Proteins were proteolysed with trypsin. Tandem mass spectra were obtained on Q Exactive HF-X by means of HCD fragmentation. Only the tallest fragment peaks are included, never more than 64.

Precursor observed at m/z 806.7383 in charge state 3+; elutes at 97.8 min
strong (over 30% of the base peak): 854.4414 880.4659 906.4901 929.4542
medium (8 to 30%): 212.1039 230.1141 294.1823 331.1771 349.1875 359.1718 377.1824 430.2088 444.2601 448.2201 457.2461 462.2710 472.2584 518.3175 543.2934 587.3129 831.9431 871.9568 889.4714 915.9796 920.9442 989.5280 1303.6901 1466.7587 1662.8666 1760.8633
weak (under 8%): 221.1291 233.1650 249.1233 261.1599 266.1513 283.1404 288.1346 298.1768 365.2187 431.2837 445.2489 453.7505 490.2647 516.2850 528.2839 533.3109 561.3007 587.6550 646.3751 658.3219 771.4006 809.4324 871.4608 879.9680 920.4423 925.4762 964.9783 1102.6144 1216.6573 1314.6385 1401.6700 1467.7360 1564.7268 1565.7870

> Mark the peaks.
b3-H2O 212.1039, internal-TF-CO 221.1291, b3 230.1141, internal-FI-CO 233.1650, internal-TF 249.1233, internal-FI 261.1599, internal-APP 266.1513, internal-PPV 294.1823, a4 349.1875, b4-H2O 359.1718, internal-APPV 365.2187, b4 377.1824, y3 431.2837, y7 2+ 453.7505, internal-PPVY 457.2461, a5 462.2710, b5-H2O 472.2584, b5 490.2647, y4 518.3175, a6 533.3109, b6-H2O 543.2934, b6 561.3007, y5 646.3751, internal-PPVYSN 658.3219, y6 809.4324, y14-H3PO4 2+ 831.9431, y15-H3PO4 2+ 880.4659, y7-NH3 889.4714, y7 906.4901, y16-H3PO4 2+ 915.9796, y15-H2O 2+ 920.4423, y15-NH3 2+ 920.9442, y15 2+ 929.4542, y16 2+ 964.9783, y8-H3PO4 989.5280, y9-H3PO4 1102.6144, y10-H3PO4 1216.6573, y11-H3PO4 1303.6901, y10 1314.6385, y11 1401.6700, y12-H3PO4 1466.7587, y12 1564.7268, y14-H3PO4 1662.8666, y14 1760.8633

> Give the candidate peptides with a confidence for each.
  AGTFIAPPVYSNIT[+79.9663]PYQSHLR[+6.0201] 99%

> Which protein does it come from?
Mitotic deacetylase-associated SANT domain protein (MIDEAS, Q6PJG2), residues 615 to 635.

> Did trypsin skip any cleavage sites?
No missed cleavages.